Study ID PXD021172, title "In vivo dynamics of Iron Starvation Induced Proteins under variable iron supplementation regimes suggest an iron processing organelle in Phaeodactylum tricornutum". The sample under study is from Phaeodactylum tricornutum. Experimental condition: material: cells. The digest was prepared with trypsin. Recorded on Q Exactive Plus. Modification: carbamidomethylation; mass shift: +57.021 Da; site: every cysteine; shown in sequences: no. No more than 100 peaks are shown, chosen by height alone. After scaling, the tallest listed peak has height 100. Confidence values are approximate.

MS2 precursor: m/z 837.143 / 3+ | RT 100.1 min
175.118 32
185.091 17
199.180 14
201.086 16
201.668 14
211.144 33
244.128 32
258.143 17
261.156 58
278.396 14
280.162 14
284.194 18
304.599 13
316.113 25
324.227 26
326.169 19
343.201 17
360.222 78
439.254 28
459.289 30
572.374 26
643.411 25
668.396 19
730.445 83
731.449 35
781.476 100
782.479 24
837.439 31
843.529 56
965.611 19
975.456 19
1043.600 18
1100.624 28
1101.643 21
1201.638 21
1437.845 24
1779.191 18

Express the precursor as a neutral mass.
First m/z − 1.00728, then × 3: 2508.407 Da.

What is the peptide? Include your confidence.
TKDPLLIIAEDVTGEALSALVVNK, probability 99%

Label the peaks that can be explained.
201.09 = AE internal, 211.14 = PL internal, 244.13 = y2-NH3, 258.14 = VTG internal, 261.16 = y2, 284.19 = ALV internal, 316.11 = AED internal, 324.23 = PLL internal, 326.17 = DPL internal, 343.20 = y3-NH3, 360.22 = y3, 439.25 = DPLL internal, 459.29 = y4, 572.37 = y5, 643.41 = y6, 668.40 = b6, 730.45 = y7, 731.45 = y7+i, 781.48 = b7, 782.48 = b7+i, 843.53 = y8, 965.61 = b9, 1043.60 = y10, 1100.62 = y11

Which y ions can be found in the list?
y2, y3, y4, y5, y6, y7, y8, y10 and y11.

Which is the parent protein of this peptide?
60 kDa chaperonin (PTTT1_LOCUS29181, A0A8J9X3L6), residues 106 to 129.

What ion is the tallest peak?
mz=781.476; ion=b7; description=the first 7 residues (TKDPLLI), charge 1+